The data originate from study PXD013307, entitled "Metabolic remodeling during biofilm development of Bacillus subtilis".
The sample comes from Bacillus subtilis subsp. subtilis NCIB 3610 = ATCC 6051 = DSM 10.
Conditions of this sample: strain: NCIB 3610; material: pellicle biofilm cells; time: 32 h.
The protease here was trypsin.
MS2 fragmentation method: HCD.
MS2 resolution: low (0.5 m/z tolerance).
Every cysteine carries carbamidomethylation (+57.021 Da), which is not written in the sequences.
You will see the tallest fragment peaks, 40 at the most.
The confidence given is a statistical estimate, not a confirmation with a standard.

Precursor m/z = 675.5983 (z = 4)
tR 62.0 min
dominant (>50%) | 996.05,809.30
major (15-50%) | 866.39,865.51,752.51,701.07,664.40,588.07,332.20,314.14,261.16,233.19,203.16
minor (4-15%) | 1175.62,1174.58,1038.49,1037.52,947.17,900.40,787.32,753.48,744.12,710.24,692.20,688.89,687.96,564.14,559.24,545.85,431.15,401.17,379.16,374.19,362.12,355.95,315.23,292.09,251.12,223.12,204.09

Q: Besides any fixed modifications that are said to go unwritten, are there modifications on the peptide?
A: The answer is no.

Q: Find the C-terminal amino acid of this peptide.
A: Lysine, K.

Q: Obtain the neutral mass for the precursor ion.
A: Result 2698.364 Da; calc: (m/z − 1.00728) × 4.

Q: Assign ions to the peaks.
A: 203.16 b_2, 204.09 y_2, 314.14 y_3-H2O or b_3-H2O, 332.20 y_3, 401.17 b_4-H2O, 431.15 y_4, 559.24 y_5, 564.14 b_5-H2O, 687.96 y_12++, 692.20 b_6-H2O, 710.24 b_6, 744.12 y_13-NH3++, 752.51 y_13++, 787.32 y_7, 809.30 y_14++, 865.51 y_15++, 900.40 y_8 or b_15++, 947.17 y_16++, 1037.52 y_9, 1038.49 y_9 iso1, 1174.58 y_10

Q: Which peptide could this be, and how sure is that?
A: TTESYQPYIIETVHHLLDQVQGK (prob. 99%)